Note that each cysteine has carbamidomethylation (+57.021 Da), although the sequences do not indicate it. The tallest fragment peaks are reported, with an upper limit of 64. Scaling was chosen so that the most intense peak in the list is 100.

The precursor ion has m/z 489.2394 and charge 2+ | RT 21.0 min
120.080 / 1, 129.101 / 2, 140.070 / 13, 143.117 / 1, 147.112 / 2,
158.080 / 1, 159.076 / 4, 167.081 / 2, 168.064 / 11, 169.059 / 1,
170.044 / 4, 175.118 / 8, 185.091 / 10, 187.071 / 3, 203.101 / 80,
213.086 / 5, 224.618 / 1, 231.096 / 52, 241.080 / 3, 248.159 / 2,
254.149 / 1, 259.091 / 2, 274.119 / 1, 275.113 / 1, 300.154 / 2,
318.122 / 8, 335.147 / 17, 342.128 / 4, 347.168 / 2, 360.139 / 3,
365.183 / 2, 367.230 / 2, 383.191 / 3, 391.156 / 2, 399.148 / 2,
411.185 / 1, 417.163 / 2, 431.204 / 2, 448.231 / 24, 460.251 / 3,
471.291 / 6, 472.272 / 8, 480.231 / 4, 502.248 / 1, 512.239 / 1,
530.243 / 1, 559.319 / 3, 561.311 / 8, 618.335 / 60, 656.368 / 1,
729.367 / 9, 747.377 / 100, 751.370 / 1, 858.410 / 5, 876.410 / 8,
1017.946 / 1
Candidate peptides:
#1 TEEGLICR: 99%
Chemical formula: C39H68N12O15S | Monoisotopic mass: 976.4648 Da | Precursor error: -0.5 ppm | Cleavages seen: 6 of 7 | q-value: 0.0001 | Source protein: Vitellogenin-6 (vit-6, P18948) | Location: 1411-1418 | Species: Caenorhabditis elegans | Measured neutral mass: 976.464 Da | Residues the ladder does not order: T1-E2
Interpreted peaks:
* 175.118 = y1
* 335.147 = y2
* 448.231 = y3
* 561.311 = y4
* 618.335 = y5
* 747.377 = y6
* 231.096 = b2
* 360.139 = b3
* 417.163 = b4
* 530.243 = b5
* 318.122 = y2-NH3
* 431.204 = y3-NH3
* 729.367 = y6-H2O
* 365.183 = y6-H2O 2+
* 858.410 = y7-H2O
* 213.086 = b2-H2O
* 342.128 = b3-H2O
* 399.148 = b4-H2O
* 203.101 = a2
* 502.248 = a5
* 480.231 = precursor-H2O 2+
* 159.076 = internal EG-CO
* 169.059 = internal EG-H2O
* 187.071 = internal EG
* 241.080 = internal EE-H2O
* 259.091 = internal EE
* 274.119 = internal IC
* 300.154 = internal EGL

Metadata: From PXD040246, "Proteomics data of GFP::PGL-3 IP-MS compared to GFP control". Derived from Caenorhabditis elegans. Sample conditions: material: embryos; treatment: heat stress (26 °C); extract: GFP-Trap immunoprecipitation. Enzyme: trypsin. Instrument: Orbitrap Exploris 480; fragmentation: HCD.